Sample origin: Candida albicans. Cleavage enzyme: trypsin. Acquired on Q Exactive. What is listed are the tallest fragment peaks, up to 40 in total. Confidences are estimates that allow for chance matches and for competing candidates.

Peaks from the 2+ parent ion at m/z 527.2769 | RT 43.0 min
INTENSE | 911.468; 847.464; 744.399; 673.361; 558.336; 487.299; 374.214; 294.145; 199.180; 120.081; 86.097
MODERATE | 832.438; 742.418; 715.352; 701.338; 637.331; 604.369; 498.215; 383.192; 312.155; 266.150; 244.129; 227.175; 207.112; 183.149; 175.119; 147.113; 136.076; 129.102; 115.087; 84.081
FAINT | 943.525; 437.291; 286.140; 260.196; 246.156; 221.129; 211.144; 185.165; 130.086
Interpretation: AAPIM[Oxidation]LFM[Oxidation]K
Assignment confidence: 99%
Other contenders: none found
Calculated mass: 1052.5399 Da
Explained intensity: 33%
Bonds covered: 4 of 8
Source protein: Monothiol glutaredoxin (GRX3, Q5AF81)
Location: 163-171
Species: Candida albicans
Observed mass: 1052.539 Da
Order taken from the database: P3-I4, M5-F7
Fragment annotation: 86.10 (imm L/I), 120.08 (imm F), 911.47 (y7), 294.15 (y2), 129.10 (y1-H2O), 84.08 (imm K-NH3), 147.11 (y1), 115.09 (a2), 701.34 (y5), 130.09 (y1-NH3)